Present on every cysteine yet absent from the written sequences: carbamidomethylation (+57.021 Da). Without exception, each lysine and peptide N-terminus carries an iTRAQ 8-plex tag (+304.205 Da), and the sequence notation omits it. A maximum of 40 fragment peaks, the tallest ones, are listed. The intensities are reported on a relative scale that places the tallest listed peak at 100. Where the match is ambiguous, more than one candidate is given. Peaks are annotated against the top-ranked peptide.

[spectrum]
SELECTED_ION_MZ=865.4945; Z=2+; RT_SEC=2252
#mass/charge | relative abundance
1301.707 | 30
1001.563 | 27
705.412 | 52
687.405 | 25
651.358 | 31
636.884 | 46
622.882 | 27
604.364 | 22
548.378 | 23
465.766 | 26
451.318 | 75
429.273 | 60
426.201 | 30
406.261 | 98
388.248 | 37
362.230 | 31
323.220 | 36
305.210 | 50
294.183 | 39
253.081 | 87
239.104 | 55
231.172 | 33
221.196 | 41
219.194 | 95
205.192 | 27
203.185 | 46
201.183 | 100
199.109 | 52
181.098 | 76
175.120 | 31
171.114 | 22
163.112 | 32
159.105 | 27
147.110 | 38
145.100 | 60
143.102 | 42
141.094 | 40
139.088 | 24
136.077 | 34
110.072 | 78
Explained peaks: 231.172 -> y2; 406.261 -> b1; 429.273 -> y4; 604.364 -> b3; 687.405 -> b4-18; 705.412 -> b4; 1001.563 -> b8; 1301.707 -> b11
Candidates:
* TPTTPAGATQAPTIV, favoured
Precursor neutral mass: 1728.974 Da

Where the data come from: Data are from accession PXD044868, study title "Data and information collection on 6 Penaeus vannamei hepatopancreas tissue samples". Species sampled: Penaeus vannamei. Experimental condition: material: hepatopancreas; treatment: white spot syndrome virus infection; time: 12 h post infection. Proteins were digested with trypsin. Instrument for these spectra: Q Exactive HF.